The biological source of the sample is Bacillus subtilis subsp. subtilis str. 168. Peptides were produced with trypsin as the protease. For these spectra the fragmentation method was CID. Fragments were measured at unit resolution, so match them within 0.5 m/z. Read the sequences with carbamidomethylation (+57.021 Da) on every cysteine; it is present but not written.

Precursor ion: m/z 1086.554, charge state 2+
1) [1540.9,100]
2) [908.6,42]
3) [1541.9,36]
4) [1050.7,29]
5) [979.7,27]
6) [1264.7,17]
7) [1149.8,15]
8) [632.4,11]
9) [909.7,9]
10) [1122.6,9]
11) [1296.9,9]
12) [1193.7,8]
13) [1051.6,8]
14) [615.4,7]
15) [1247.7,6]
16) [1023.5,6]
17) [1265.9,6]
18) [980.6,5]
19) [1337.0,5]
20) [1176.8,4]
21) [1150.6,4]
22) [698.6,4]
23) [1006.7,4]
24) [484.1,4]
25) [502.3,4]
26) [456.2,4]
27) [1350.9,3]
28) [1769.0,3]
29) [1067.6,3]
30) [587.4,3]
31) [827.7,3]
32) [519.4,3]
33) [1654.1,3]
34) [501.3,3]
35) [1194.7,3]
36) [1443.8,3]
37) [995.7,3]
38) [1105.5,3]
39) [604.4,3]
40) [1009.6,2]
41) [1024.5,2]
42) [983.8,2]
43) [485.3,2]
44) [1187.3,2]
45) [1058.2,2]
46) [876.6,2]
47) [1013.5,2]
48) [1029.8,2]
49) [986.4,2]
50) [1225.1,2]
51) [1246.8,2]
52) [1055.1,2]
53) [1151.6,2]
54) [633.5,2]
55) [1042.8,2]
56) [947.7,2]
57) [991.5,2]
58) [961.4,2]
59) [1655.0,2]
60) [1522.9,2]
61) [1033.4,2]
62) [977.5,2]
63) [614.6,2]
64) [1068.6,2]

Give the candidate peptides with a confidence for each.
ANAFDIPFFVAAPLSTFDTK 99%

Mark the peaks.
501.3,b5-H2O
502.3,b5-NH3
519.4,b5
604.4,a6
615.4,b6-NH3
632.4,b6
633.5,b6 13C
698.6,y6
827.7,y15(2+)
876.6,b8
908.6,y8
909.7,y8 13C
979.7,y9
980.6,y9 13C
995.7,a9
1006.7,b9-NH3
1023.5,b9
1024.5,b9 13C
1050.7,y10
1051.6,y10 13C
1105.5,b10-NH3
1122.6,b10
1149.8,y11
1150.6,y11 13C
1176.8,b11-NH3
1193.7,b11
1194.7,b11 13C
1246.8,b12-H2O
1247.7,b12-NH3
1264.7,b12
1265.9,b12 13C
1296.9,y12
1443.8,y13
1522.9,y14-H2O
1540.9,y14
1541.9,y14 13C
1654.1,y15
1655.0,y15 13C
1769.0,y16

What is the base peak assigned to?
The signal at m/z 1540.9 is annotated y14: the last 14 residues (PFFVAAPLSTFDTK), charge 1+.

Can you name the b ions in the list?
b5, b6, b8, b9, b10, b11 and b12.

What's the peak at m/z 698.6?
m/z 698.6 represents y6, namely the last 6 residues (STFDTK), charge 1+.

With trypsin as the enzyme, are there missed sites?
Zero.